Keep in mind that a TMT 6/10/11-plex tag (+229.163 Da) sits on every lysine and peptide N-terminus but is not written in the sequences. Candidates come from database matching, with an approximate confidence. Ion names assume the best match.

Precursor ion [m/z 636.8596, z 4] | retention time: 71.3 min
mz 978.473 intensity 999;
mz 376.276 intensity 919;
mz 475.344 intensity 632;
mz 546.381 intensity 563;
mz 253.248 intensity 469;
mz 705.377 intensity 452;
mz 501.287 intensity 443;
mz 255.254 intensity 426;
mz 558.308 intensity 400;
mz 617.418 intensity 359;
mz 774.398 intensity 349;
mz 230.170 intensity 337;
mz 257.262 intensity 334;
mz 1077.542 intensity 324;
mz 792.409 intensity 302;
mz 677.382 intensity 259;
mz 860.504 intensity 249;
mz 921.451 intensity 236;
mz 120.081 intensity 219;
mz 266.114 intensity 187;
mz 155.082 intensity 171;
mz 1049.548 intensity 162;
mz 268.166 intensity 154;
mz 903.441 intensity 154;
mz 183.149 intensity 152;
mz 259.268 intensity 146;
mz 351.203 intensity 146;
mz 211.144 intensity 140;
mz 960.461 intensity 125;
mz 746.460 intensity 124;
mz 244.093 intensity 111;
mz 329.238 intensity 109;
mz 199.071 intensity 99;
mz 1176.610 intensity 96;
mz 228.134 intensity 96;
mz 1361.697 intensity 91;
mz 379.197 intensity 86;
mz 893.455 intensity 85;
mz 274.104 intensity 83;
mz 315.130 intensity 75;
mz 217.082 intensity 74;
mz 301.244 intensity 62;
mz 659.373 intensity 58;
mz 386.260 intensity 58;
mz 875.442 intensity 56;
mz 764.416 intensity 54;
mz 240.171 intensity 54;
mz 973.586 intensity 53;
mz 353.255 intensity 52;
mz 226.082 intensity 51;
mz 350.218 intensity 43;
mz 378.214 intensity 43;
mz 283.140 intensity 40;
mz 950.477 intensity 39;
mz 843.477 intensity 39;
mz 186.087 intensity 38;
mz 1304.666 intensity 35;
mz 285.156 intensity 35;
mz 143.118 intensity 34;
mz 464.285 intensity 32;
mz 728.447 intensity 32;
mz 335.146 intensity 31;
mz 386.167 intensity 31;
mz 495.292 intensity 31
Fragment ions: y1 at 376.276, y2 at 475.344, y3 at 546.381, y4 at 617.418, y5 at 746.460, y6 at 860.504, y7 at 973.586, b1 at 329.238, b2 at 386.260, b3 at 501.287, b4 at 558.308, b5 at 705.377, b6 at 792.409, b7 at 921.451, b8 at 978.473, b9 at 1077.542, b10 at 1176.610, b11 at 1304.666, b12 at 1361.697, y5-H2O at 728.447, y6-NH3 at 843.477, b6-H2O at 774.398, b7-H2O at 903.441, b8-H2O at 960.461, a1 at 301.244, a5 at 677.382, a6 at 764.416, a7 at 893.455, a8 at 950.477, a9 at 1049.548, int GP at 155.082, int PL-CO at 183.149, int QG at 186.087, int SE-H2O at 199.071, int PL at 211.144, int SE at 217.082, int NE-H2O at 226.082, int VQ at 228.134, int NE at 244.093, int GPL at 268.166, int SEG at 274.104, int QGP at 283.140, int VQG at 285.156, int NEA at 315.130, int NEAA at 386.167, immonium F at 120.081, tag ion at 230.170
Proposed sequence: VGDGFSEGVVQGPLINEAAVK, firm
PTMs: only the fixed ones
Elemental formula: C108[13C]8H188N26[15N]2O35
Theoretical neutral mass: 2543.4001 Da
Precursor error: +3.6 ppm
Share of listed intensity explained: 81%
Protein's organism: Pisum sativum
Precursor neutral mass: 2543.409 Da
Order not fixed by the main ion series: P13-L14

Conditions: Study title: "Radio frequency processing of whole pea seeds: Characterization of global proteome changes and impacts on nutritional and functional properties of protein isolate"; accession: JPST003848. Derived from Lathyrus oleraceus subsp. oleraceus. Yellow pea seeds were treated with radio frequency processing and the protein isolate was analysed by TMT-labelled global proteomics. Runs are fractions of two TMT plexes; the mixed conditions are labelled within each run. Sample conditions: material: seed protein isolate. enzyme=trypsin. The mass spectrometer was Q Exactive.